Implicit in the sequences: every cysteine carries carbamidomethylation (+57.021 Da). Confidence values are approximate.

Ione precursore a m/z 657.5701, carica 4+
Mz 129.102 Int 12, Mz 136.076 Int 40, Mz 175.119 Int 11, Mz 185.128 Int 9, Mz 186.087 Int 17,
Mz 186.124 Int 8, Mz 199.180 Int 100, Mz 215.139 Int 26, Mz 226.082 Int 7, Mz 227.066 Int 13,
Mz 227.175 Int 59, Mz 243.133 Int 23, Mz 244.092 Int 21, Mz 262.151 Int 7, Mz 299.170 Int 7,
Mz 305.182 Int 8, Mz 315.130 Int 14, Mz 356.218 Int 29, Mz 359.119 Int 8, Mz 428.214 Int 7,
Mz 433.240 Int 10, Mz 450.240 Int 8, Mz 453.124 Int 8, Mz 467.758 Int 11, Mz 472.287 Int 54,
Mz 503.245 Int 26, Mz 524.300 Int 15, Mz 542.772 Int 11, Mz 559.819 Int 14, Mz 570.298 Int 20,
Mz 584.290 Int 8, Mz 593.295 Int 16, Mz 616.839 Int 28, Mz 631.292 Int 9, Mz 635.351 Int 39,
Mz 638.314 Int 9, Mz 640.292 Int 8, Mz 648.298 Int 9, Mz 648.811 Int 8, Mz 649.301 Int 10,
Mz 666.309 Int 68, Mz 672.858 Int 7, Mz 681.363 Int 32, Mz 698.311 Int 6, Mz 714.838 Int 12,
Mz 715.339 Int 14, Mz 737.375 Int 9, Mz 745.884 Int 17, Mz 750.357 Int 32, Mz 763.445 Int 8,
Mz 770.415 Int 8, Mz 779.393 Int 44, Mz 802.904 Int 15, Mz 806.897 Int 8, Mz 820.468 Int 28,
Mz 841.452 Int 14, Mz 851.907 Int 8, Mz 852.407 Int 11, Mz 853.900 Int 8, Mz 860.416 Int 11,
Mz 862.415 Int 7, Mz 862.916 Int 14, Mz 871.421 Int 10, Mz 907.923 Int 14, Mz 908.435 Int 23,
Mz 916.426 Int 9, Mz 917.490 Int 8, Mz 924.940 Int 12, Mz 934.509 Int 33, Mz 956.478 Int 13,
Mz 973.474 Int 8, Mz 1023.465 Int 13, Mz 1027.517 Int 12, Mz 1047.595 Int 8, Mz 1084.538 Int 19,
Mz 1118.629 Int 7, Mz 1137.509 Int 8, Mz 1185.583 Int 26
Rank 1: KGSTEYIEDNEENALNGKYPLSR
ID confidence: firm, 99%
Calculated monoisotopic mass: 2626.2511 Da
Precursor mass error: +0.1 ppm
Bonds covered: 18 of 22
Measured neutral mass: 2626.251 Da
Order taken from the database: K1-G2, S3-E5, P20-L21
Annotated peaks:
666.31: b6
472.29: y4
779.39: b7
136.08: imm(Y)
635.35: y5
934.51: y8
681.36: y12 2+
820.47: y7
616.84: y11 2+
215.14: int IE-CO
503.25: b5
908.44: b8
243.13: int IE
244.09: int NE
186.09: int NA
745.88: y13 2+
524.30: y9 2+
802.90: y14 2+
559.82: y10 2+
315.13: int ENA
1023.47: b9
924.94: y16 2+
852.41: y15-NH3 2+ iso1
860.42: y15 2+
467.76: y8 2+
175.12: y1
638.31: a6
185.13: int AL
737.38: y13-NH3 2+
648.30: b6-H2O
916.43: y16-NH3 2+
1137.51: b10
1047.60: y9
917.49: y8-NH3
186.12: b2
763.45: y6
359.12: int EDN
851.91: y15-NH3 2+
262.15: y2
428.21: int ENAL
299.17: int NAL
1118.63: y10
226.08: int NE-H2O
Further peaks fit a co-eluting peptide: LIEIANETGADAISHGATGK, 3+, precursor 656.67. Ions: b2 227.18, y3 305.18, b3 356.22, y5 433.24, y6 570.30, y8 770.42, y9 841.45, y10 956.48, y11 1027.52, y12 1084.54, y13 1185.58

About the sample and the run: Sample conditions: material: biological traces on historical clothing; extract: SDS-PAGE single band, trypsin digest. Digest: trypsin. MS instrument: Orbitrap Astral.